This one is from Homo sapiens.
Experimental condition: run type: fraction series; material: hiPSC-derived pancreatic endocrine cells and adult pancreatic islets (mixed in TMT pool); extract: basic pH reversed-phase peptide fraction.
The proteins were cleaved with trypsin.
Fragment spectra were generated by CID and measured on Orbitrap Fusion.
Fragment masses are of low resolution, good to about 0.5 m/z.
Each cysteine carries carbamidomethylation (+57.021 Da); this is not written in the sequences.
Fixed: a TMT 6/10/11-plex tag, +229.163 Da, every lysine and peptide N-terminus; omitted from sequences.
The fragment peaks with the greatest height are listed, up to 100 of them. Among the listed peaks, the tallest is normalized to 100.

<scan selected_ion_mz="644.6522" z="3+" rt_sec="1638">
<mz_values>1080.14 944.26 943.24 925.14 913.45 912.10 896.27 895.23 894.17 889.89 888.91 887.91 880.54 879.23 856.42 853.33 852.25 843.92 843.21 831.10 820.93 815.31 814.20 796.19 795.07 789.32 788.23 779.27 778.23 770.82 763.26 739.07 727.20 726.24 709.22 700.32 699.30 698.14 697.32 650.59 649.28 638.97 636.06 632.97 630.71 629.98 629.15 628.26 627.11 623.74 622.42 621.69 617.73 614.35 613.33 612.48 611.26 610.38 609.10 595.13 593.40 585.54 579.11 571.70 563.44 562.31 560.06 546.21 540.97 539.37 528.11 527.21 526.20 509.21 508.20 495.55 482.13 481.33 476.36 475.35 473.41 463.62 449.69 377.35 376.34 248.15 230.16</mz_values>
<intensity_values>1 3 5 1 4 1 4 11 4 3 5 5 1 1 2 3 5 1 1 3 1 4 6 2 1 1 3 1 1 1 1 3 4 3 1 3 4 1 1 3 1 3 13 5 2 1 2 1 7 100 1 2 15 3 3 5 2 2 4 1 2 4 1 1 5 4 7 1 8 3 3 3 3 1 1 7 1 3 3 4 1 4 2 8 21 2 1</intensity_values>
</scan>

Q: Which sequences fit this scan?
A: YAM[+15.9949]QLHEDCYK, probability 99%

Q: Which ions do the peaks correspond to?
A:
m/z 376.34: y1
m/z 617.73: b8++
m/z 377.35: y1 isotope
m/z 814.20: y4
m/z 852.25: b5
m/z 943.24: y5
m/z 699.30: y3
m/z 815.31: y4 isotope
m/z 853.33: b5 isotope
m/z 944.26: y5 isotope